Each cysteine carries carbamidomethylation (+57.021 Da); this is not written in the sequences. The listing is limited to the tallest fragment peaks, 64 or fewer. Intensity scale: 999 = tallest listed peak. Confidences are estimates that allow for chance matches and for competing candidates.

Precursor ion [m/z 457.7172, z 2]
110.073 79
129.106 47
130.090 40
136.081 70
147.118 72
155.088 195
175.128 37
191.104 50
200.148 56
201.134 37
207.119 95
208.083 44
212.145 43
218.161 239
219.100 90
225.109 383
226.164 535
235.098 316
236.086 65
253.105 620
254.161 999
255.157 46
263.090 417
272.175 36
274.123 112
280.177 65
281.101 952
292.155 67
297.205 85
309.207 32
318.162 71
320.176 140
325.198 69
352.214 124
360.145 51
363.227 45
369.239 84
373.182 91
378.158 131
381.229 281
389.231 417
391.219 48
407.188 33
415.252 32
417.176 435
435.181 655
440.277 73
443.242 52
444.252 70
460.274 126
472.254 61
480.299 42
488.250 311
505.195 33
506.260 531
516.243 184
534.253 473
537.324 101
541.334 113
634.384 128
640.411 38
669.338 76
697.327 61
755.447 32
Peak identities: 537.324 -> y5; 110.073 -> imm(H); 147.118 -> y1; 480.299 -> y4; 130.090 -> y1-NH3
Match: (+27.99)-DHPGVYAK
Conf.: 40%

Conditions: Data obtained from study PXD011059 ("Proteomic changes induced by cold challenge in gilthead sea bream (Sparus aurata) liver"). Origin (species): Sparus aurata. Liver lysed in urea/thiourea/CHAPS buffer with TissueLyser; filter-aided sample preparation (reduction, alkylation, trypsin); nanoLC (NanoAcquity) coupled to Q-TOF Ultima MS/MS; Sequest-HT in Proteome Discoverer; label-free quantification. The sample: material: liver (pool of three fish); time: t1 (end of 4-week cooling to 11 °C); medium: experimental feed formulation; setting: recirculating aquaculture system tanks; extract: urea/thiourea/CHAPS protein extract, filter-aided tryptic digest. Enzyme used for proteolysis: trypsin. Source instrument: Q-Tof Ultima.